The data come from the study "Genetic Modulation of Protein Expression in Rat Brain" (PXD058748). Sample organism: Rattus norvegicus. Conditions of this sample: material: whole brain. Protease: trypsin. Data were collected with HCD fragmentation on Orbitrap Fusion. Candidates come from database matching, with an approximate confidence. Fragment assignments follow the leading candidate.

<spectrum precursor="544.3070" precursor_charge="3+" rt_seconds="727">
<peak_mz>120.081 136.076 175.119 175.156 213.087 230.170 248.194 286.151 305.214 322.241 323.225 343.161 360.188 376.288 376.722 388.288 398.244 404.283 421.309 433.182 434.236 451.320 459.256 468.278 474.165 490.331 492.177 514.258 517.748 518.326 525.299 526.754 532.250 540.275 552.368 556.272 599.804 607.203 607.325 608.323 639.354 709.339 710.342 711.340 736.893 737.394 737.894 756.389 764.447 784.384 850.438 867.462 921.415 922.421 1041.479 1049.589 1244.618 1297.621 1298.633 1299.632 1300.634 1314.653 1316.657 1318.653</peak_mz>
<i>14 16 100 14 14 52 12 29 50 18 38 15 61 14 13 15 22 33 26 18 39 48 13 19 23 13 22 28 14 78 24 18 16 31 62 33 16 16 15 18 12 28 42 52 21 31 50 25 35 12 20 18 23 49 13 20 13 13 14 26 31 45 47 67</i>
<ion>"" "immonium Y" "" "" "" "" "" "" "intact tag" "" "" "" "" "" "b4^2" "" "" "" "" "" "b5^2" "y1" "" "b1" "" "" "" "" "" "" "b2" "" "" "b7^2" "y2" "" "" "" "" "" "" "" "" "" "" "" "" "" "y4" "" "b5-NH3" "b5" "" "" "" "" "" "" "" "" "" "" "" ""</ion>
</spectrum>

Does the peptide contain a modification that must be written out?
Yes. Present: a TMTpro tag on the N-terminus and a TMTpro tag on K9.

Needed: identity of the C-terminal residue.
Lysine (K)

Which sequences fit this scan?
1. [TMTpro]-YGARDPDTK[TMTpro] - high